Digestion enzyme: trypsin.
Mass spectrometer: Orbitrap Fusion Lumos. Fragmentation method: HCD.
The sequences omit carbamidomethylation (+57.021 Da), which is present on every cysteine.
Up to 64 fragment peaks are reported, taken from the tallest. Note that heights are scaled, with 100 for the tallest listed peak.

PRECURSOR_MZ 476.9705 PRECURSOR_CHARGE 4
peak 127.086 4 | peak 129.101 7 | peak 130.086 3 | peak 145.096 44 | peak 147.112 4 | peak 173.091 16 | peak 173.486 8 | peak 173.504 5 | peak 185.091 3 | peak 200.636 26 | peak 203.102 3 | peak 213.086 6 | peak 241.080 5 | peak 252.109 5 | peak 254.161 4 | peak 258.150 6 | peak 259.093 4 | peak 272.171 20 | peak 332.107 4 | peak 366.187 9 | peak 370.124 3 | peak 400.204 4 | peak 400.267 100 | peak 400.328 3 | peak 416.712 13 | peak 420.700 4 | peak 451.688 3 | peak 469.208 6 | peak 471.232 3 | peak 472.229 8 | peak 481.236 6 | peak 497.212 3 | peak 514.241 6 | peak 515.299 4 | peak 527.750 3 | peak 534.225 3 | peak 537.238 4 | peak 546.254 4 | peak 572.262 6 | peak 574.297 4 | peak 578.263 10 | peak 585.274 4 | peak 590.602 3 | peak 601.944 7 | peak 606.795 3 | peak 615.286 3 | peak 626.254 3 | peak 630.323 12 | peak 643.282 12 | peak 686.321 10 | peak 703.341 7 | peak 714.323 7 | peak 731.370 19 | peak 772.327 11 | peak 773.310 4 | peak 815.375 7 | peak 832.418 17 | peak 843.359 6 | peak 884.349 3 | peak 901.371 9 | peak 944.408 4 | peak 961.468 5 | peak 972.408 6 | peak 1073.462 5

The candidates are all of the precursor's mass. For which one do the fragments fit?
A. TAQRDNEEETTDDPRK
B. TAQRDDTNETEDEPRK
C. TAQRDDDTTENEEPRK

TAQRDNEEETTDDPRK, candidate A. Matched b and y ions stand at 20 for A, 6 for B and 6 for C.

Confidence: secure
What each peak is: y3 (400.267), a2 (145.096), y3^2 (200.636), y6 (731.370), y7 (832.418), b2 (173.091), y7^2 (416.712), y5 (630.323), y14^3 (578.263), b6 (686.321), y6^2 (366.187), y8-H2O^2 (472.229), y1-H2O (129.101), y15^3 (601.944), b7 (815.375), y8^2 (481.236), DP internal (213.086), y4^2 (258.150), QRDN internal (514.241), b9 (1073.462), y8 (961.468), EE internal (259.093), PR internal (254.161), TDD internal (332.107), y1 (147.112), b8 (944.408), b9^2 (537.238), y4 (515.299), y1-NH3 (130.086), TT internal (203.102), DP-CO internal (185.091), AQRD internal (471.232)